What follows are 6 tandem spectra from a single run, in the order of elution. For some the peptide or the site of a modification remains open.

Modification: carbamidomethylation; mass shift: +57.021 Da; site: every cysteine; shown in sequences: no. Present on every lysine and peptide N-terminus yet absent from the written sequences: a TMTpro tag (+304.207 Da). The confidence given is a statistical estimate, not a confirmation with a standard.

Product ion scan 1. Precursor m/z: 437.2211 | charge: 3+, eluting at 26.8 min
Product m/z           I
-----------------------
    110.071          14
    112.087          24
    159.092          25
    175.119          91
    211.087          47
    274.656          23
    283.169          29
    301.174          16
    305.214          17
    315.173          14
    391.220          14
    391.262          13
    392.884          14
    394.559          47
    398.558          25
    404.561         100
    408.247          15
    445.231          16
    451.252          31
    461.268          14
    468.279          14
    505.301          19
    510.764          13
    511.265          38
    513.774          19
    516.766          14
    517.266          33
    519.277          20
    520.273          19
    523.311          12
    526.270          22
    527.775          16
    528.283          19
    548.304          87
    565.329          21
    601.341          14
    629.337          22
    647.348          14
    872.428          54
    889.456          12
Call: S[+79.9663]SWPHRR
Match confidence: 70%
Alternatives: SS[+79.9663]WPHRR [30%]
Labelled peaks, assuming the first: 175.119 y1; 468.279 y3; 565.329 y4; 283.169 y4^2; 451.252 y3-NH3; 548.304 y4-NH3; 274.656 y4-NH3^2; 461.268 b2-H3PO4; 647.348 b3-H3PO4; 519.277 b6-H3PO4^2; 404.561 p-H3PO4^3; 391.220 internal-PHR; 110.071 immonium H; 112.087 immonium R-NH3; 159.092 immonium W; 305.214 cleaved tag

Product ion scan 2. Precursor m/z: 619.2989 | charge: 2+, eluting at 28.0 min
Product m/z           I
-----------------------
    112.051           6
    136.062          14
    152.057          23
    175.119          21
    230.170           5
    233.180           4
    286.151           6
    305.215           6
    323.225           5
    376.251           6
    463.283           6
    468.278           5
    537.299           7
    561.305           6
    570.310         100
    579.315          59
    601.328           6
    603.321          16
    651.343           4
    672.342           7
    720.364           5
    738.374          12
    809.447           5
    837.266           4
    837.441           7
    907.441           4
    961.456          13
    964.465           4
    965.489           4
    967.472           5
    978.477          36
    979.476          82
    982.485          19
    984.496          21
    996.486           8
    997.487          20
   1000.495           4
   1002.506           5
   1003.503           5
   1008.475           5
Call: YS[+79.9663]GGSVQR
Match confidence: 50%
Alternatives: none of these [50%]
Labelled peaks: 175.119 y1; 603.321 y6; 468.278 b1; 286.151 y2-NH3; 672.342 y7-H3PO4; 537.299 b2-H3PO4; 651.343 b4-H3PO4; 738.374 b5-H3PO4; 837.441 b6-H3PO4; 965.489 b7-H3PO4; 570.310 p-H3PO4^2; 305.215 cleaved tag

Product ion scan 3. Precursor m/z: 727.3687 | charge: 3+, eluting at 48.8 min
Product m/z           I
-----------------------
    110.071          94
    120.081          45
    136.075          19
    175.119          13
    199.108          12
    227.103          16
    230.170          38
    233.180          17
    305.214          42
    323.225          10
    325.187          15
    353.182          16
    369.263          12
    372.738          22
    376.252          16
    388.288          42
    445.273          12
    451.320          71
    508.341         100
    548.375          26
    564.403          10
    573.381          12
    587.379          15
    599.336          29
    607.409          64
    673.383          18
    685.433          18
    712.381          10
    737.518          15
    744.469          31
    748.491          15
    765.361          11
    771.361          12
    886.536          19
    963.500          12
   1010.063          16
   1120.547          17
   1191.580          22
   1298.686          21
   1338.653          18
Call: AS[+79.9663]VESSSGEAFHVGK
Match confidence: 99%
Alternatives: none
Labelled peaks: 451.320 y1; 508.341 y2; 607.409 y3; 744.469 y4; 372.738 y4^2; 376.252 b1; 771.361 b4; 445.273 b2-H3PO4; 673.383 b4-H3PO4; 1120.547 b9-H3PO4; 1191.580 b10-H3PO4; 1338.653 b11-H3PO4; 110.071 immonium H; 120.081 immonium F; 305.214 cleaved tag

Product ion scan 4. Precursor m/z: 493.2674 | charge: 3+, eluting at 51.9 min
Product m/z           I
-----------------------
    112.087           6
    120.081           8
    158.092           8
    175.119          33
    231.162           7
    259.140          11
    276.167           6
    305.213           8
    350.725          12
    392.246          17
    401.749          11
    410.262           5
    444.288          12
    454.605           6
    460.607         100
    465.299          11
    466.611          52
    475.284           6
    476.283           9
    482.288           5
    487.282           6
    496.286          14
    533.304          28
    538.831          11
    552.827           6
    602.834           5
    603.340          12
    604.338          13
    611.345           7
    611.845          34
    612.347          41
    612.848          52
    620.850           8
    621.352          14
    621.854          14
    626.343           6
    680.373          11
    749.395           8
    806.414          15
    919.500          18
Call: RLGS[+79.9663]FGSITR
Match confidence: 99%
Alternatives: none
Labelled peaks: 175.119 y1; 276.167 y2; 476.283 y4; 533.304 y5; 680.373 y6; 231.162 b1^2; 158.092 y1-NH3; 259.140 y2-NH3; 749.395 y7-H3PO4; 806.414 y8-H3PO4; 919.500 y9-H3PO4; 350.725 b4-H3PO4^2; 496.286 b7-H3PO4^2; 552.827 b8-H3PO4^2; 460.607 p-H3PO4^3; 112.087 immonium R-NH3; 120.081 immonium F; 305.213 cleaved tag

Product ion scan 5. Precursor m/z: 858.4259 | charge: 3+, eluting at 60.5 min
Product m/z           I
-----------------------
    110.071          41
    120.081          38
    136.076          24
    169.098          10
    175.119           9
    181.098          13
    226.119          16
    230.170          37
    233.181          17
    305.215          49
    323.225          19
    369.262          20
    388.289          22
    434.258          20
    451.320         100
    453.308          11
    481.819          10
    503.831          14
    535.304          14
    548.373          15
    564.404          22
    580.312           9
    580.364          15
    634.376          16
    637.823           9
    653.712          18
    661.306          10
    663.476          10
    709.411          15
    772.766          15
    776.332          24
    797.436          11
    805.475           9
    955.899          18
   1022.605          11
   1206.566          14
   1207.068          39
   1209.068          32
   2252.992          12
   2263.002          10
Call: ETVYCLNDDDETEVLK and a sodium ion in place of a proton (+21.982 Da), position not fixed by the fragments
Match confidence: 90%
Alternatives: none
Labelled peaks: 451.320 y1; 564.404 y2; 663.476 y3; 1022.605 y6; 580.312 y7^2; 637.823 y8^2; 434.258 b1; 535.304 b2; 634.376 b3; 797.436 b4; 136.076 immonium Y; 305.215 cleaved tag

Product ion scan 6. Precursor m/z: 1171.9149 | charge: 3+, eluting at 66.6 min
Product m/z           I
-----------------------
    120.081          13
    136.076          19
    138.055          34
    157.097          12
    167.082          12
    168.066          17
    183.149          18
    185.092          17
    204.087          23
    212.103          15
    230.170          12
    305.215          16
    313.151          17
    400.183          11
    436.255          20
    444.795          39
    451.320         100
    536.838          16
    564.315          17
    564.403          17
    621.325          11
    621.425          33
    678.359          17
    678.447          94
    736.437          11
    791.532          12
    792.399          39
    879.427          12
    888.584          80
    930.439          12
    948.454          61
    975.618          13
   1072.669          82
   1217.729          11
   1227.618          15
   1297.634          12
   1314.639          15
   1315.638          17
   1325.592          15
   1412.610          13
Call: MQNNSSPS[+79.9663]ISP[+15.9949]NTSFTSDGSPSPLGGIK isolated at M+2
Match confidence: 60%
Alternatives: MQNNSSP[+15.9949]S[+79.9663]ISPNTSFTSDGSPSPLGGIK isolated at M+2 [30%]
Labelled peaks, assuming the first: 451.320 y1; 564.403 y2; 621.425 y3; 678.447 y4; 791.532 y5; 888.584 y6; 444.795 y6^2; 975.618 y7; 1072.669 y8; 536.838 y8^2; 436.255 b1; 564.315 b2; 678.359 b3; 792.399 b4; 879.427 b5; 948.454 b6-H2O; 1325.592 b9-H2O; 1412.610 b10-H2O; 157.097 internal-SP-CO; 167.082 internal-SP-H2O; 185.092 internal-SP; 120.081 immonium F; 305.215 cleaved tag

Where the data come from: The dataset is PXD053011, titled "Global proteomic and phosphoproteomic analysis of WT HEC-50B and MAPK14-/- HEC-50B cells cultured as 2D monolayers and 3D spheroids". The sample was taken from Homo sapiens. Experimental condition: strain: HEC-50B; material: cells; time: 12 days culture; extract: phosphopeptides (Fe-NTA enrichment); mixed conditions: wild type and MAPK14 knockout, 2D monolayer and 3D spheroid; fraction: 2. Digestion enzyme: trypsin. Which instrument and fragmentation? Orbitrap Exploris 480 and HCD.